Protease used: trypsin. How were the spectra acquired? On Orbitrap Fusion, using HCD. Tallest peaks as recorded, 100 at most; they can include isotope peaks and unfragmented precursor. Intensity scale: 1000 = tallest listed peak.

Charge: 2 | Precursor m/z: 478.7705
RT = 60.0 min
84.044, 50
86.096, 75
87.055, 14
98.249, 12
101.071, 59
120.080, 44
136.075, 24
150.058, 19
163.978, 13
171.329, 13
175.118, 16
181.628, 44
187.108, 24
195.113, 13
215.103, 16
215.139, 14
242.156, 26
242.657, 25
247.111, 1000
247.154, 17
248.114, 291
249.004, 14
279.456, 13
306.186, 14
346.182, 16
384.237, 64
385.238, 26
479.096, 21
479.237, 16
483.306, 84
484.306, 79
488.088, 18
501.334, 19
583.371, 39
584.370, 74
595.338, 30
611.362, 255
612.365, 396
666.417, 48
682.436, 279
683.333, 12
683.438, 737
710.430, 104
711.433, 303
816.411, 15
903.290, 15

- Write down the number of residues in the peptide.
  Its length is 8 residues.

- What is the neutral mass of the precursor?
  By the relation M = (m/z − 1.00728) × 2, M is 955.526 Da.

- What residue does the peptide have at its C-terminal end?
  M = methionine.

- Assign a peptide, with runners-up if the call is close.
  RNIVQVPM 95%

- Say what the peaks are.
  247.111: y2+, 248.114: y2+ isotope, 682.436: a6+, 611.362: b5+, 710.430: b6+, 483.306: b4+, 86.096: immonium L/I, 384.237: b3+, 101.071: immonium Q, 84.044: immonium Q-NH3, 583.371: a5+, 242.156: b4++, 385.238: b3+ isotope, 150.058: y1+, 346.182: y3+, 306.186: b5++, 87.055: immonium N